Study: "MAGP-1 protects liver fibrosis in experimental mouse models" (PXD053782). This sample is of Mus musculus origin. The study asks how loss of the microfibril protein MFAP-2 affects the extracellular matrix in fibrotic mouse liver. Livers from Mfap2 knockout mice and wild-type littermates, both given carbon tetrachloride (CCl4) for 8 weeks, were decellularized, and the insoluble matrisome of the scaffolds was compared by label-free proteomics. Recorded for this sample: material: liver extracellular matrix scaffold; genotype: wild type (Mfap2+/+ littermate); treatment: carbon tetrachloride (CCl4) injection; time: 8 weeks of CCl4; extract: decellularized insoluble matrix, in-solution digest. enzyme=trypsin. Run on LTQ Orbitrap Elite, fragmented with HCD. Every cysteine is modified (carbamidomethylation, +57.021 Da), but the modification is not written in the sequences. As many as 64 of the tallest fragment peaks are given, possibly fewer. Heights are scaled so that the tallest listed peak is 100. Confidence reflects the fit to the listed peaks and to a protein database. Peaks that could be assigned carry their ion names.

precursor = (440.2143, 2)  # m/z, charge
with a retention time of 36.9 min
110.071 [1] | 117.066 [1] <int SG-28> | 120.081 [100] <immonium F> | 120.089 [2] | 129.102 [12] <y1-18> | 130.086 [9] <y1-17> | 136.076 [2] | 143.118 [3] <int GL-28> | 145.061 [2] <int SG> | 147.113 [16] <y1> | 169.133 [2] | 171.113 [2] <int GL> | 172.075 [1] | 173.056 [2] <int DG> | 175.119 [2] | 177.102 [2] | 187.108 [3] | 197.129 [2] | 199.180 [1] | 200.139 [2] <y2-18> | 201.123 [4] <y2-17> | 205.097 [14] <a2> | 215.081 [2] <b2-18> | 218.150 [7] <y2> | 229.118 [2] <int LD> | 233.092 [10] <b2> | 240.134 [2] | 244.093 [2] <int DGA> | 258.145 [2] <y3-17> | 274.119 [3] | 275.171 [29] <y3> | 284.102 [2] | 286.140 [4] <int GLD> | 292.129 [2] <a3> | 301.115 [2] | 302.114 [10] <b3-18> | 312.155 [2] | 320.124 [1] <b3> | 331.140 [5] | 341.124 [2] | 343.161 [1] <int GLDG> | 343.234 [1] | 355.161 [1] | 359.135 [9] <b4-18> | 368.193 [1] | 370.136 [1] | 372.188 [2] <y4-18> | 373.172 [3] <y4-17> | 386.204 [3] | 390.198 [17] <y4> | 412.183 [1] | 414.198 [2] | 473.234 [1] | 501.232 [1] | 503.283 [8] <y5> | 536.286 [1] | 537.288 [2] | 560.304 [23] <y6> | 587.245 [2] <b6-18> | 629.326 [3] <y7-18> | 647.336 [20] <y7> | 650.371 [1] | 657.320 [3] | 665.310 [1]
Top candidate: [+27.9949]-GFSGLDGAK (probable, 85%)
Elemental formula: C38H58N10O14; Precursor mass error: +0.7 ppm; Bond coverage: 7 of 8; Protein: Collagen alpha-1(I) chain (Col1a1, P11087); Species: Mus musculus; Precursor neutral mass: 878.414 Da; Order not fixed by the main ion series: G1-F2